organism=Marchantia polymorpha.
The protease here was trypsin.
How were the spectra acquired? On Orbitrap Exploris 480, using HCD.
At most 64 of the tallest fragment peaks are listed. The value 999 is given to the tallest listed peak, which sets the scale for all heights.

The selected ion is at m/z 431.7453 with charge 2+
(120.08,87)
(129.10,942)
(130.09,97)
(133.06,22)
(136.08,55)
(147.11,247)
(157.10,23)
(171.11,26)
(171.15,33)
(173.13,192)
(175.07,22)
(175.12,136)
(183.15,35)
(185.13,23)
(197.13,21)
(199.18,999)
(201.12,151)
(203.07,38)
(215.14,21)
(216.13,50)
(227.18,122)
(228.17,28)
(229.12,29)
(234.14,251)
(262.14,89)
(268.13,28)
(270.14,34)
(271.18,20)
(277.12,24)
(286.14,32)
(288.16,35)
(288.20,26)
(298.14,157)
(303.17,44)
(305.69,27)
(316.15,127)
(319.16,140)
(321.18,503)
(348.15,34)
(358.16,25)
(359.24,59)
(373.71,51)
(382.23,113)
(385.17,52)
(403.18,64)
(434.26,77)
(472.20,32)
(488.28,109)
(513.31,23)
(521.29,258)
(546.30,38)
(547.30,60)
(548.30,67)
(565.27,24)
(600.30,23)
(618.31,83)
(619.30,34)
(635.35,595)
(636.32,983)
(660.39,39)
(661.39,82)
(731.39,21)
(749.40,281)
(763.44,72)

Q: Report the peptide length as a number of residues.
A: Its length is 8 residues.

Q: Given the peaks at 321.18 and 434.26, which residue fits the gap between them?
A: That is a gap of 113.08, so it matches leucine or isoleucine (L/I) (residue mass 113.08).

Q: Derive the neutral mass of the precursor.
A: With 1.00728 as the proton mass, (m/z − 1.00728) × 2 = 861.476 Da.

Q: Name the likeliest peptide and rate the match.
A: LIDSISSK
Estimated confidence: almost certain, 99%

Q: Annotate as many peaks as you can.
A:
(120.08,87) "?"
(129.10,942) "y(1)-H2O"
(130.09,97) "y(1)-NH3"
(133.06,22) "?"
(136.08,55) "?"
(147.11,247) "y(1)"
(157.10,23) "?"
(171.11,26) "?"
(171.15,33) "?"
(173.13,192) "int SI-CO"
(175.07,22) "int SS"
(175.12,136) "?"
(183.15,35) "?"
(185.13,23) "?"
(197.13,21) "?"
(199.18,999) "a(2)"
(201.12,151) "int SI"
(203.07,38) "int DS"
(215.14,21) "?"
(216.13,50) "y(2)-H2O"
(227.18,122) "b(2)"
(228.17,28) "?"
(229.12,29) "int ID"
(234.14,251) "y(2)"
(262.14,89) "?"
(268.13,28) "?"
(270.14,34) "int SIS-H2O"
(271.18,20) "?"
(277.12,24) "?"
(286.14,32) "?"
(288.16,35) "int SIS"
(288.20,26) "?"
(298.14,157) "int IDS-H2O"
(303.17,44) "y(3)-H2O"
(305.69,27) "?"
(316.15,127) "int IDS"
(319.16,140) "?"
(321.18,503) "y(3)"
(348.15,34) "?"
(358.16,25) "?"
(359.24,59) "?"
(373.71,51) "?"
(382.23,113) "?"
(385.17,52) "?"
(403.18,64) "int DSIS"
(434.26,77) "y(4)"
(472.20,32) "?"
(488.28,109) "?"
(513.31,23) "?"
(521.29,258) "y(5)"
(546.30,38) "?"
(547.30,60) "?"
(548.30,67) "?"
(565.27,24) "?"
(600.30,23) "?"
(618.31,83) "y(6)-H2O"
(619.30,34) "?"
(635.35,595) "?"
(636.32,983) "y(6)"
(660.39,39) "?"
(661.39,82) "?"
(731.39,21) "y(7)-H2O"
(749.40,281) "y(7)"
(763.44,72) "?"